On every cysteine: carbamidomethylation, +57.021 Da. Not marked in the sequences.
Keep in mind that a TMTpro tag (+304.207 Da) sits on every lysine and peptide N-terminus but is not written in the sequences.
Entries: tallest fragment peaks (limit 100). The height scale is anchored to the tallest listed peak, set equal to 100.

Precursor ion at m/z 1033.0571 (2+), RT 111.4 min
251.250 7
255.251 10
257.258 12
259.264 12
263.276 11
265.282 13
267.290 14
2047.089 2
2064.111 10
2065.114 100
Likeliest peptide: YSECLTESNLIK, probability 0.60
Ions assigned: prec 2065.114

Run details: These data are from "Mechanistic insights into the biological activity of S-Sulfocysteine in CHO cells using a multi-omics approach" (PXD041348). This sample is of Cricetulus griseus origin. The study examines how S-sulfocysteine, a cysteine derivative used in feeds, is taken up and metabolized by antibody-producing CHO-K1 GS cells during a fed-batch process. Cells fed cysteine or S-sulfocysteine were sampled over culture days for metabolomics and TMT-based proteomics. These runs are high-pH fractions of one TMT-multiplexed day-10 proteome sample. Sample conditions: run type: fraction series; strain: CHO-K1 GS; material: cells; extract: tryptic peptides, high pH reversed-phase fraction; fraction: fraction 2. Peptides were generated by digestion with trypsin. The mass spectrometer was timsTOF Pro.